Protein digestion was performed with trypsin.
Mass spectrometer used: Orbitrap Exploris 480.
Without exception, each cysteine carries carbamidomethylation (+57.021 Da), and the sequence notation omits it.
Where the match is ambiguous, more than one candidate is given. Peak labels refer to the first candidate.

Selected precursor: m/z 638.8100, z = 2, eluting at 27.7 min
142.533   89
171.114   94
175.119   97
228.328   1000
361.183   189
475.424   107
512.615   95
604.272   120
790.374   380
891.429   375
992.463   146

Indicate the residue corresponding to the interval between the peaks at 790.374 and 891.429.
That is a gap of 101.055, so it matches threonine (T) (residue mass 101.048).

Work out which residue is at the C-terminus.
R (arginine).

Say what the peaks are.
175.12: y1+, 361.18: y3+, 604.27: y5+, 790.37: y7+, 891.43: y8+, 992.46: y9+, 171.11: b2+

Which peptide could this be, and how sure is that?
LGNTTSVQDGER
Chance of being right: 99%

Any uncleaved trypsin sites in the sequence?
The peptide contains none.

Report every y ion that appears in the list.
y1, y3, y5, y7, y8 and y9.

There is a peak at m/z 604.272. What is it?
m/z 604.272 = y5+; the last 5 residues (QDGER), charge 1+.

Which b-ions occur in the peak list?
b2.